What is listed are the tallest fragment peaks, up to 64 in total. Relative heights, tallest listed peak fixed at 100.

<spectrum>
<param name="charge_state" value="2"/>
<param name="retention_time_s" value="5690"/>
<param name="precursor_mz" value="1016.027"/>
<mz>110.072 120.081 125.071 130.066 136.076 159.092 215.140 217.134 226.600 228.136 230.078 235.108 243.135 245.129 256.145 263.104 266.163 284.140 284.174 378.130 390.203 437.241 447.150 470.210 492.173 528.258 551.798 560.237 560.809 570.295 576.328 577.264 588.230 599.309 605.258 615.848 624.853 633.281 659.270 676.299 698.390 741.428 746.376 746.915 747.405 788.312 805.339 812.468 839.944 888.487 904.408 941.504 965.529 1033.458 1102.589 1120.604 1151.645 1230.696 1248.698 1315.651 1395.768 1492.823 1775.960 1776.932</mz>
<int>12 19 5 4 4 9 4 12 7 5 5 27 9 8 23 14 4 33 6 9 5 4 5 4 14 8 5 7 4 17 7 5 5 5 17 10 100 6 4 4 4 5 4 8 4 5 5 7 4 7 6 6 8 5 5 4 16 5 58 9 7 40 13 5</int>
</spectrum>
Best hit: ELFINVPWWYIPYYK
Confidence: highly likely, 90%
Bond coverage: 4 of 14
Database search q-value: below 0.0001
Neutral mass: 2030.039 Da
Ions assigned:
120.081,immonium F
136.076,immonium Y
159.092,immonium W
215.140,a2
243.135,b2
390.203,b3
570.295,y4
599.309,b5-H2O
698.390,b6-H2O
1315.651,y9

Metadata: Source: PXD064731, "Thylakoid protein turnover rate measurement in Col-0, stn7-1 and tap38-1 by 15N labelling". The analysed material came from Arabidopsis thaliana. Experimental condition: strain: Col-0; genotype: wild type; treatment: 15N metabolic labelling. Protease used: trypsin. MS/MS on Orbitrap Exploris 240, fragmentation by HCD.